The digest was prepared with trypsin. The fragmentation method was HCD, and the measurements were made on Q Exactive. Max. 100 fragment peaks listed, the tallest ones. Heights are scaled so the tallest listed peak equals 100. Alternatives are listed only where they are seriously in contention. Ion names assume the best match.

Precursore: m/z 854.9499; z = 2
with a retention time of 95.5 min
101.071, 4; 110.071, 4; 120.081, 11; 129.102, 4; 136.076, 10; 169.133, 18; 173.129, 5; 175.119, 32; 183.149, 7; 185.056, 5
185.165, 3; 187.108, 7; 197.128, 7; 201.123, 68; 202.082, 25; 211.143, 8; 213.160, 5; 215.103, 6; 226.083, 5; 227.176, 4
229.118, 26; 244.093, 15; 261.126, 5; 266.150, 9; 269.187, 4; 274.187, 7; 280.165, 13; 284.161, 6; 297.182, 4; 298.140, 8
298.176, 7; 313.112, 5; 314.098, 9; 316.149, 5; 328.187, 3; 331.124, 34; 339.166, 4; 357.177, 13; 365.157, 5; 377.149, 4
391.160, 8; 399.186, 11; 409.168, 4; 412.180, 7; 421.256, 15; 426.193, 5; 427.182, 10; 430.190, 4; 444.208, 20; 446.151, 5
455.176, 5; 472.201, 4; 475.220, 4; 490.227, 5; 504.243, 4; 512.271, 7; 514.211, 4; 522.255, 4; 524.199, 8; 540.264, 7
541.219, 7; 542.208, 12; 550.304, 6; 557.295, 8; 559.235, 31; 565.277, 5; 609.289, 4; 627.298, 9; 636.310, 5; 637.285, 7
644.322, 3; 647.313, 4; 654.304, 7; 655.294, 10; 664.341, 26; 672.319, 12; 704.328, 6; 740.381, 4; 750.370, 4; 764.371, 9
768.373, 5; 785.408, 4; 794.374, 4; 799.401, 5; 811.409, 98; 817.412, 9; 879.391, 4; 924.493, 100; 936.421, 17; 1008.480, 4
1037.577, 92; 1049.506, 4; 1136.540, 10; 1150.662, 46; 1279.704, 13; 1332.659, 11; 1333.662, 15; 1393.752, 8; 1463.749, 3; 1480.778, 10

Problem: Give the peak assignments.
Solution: 120.081 (imm F) | 175.119 (y1) | 201.123 (a2) | 202.082 (internal SN) | 226.083 (internal NE-H2O) | 227.176 (internal LL) | 229.118 (b2) | 244.093 (internal NE) | 274.187 (y2) | 298.140 (b3-H2O) | 313.112 (internal SNE-H2O) | 316.149 (b3) | 331.124 (internal SNE) | 339.166 (internal NEL-H2O) | 357.177 (internal NEL) | 391.160 (internal FNE) | 412.180 (b4-H2O) | 421.256 (y3) | 430.190 (b4) | 444.208 (internal ISNE) | 490.227 (internal NEFV) | 504.243 (internal IFNE) | 541.219 (b5-H2O) | 542.208 (b5-NH3) | 559.235 (b5) | 644.322 (a6) | 647.313 (y5-NH3) | 654.304 (b6-H2O) | 655.294 (b6-NH3) | 664.341 (y5) | 672.319 (b6) | 768.373 (b7-NH3) | 785.408 (b7) | 811.409 (y6) | 924.493 (y7) | 1037.577 (y8) | 1150.662 (y9) | 1279.704 (y10) | 1393.752 (y11) | 1463.749 (y12-NH3) | 1480.778 (y12)

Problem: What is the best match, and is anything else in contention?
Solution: DISNELLIFNEFVR (confident)

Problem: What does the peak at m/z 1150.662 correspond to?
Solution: Identity of m/z 1150.662: y9 - the last 9 residues (LLIFNEFVR), charge 1+.

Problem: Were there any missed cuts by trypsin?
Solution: Count: 0.

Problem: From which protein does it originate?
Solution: Nucleoporin Nup188 (Nup188, A0A0B4K859), residues 1693 to 1706.